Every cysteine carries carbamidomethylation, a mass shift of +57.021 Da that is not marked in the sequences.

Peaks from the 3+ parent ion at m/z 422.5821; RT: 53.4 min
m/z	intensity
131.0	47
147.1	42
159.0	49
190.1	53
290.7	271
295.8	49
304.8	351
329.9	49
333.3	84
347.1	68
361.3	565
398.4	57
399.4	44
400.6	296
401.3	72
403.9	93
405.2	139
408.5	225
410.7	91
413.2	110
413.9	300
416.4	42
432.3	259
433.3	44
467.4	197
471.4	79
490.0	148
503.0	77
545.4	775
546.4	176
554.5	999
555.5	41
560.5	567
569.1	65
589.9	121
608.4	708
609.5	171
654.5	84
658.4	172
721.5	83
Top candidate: [+43.0058]-IRASHILVADK
Confidence: 85%
Chemical formula: C55H96N18O16
Mass error: -0.6 ppm
Share of listed intensity explained: 57%
Bonds covered: 7 of 10
From protein: Foldase protein PrsA (prsA, P24327)
Location: 137-147
Species: Bacillus subtilis
Marked peaks: 147.1 is y1 | 295.8 is b5-H2O++ | 304.8 is b5++ | 329.9 is y6++ | 333.3 is y3 | 361.3 is b6++ | 398.4 is y7++ | 432.3 is y4 | 433.3 is y4 isotope | 467.4 is b8++ | 471.4 is b4 | 503.0 is b9++ | 545.4 is y5 | 546.4 is y5 isotope | 560.5 is b10++ | 608.4 is b5 | 609.5 is b5 isotope | 658.4 is y6 | 721.5 is b6

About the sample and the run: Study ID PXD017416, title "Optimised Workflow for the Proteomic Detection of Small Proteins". Sampled organism(s): Bacillus subtilis subsp. subtilis str. 168. The sample: strain: 168 trp+; material: cells; extract: Lys-C digest; method: LTQ Orbitrap Elite, CID. Frag. method: CID. Low-resolution MS/MS; allow 0.5 m/z on fragment masses.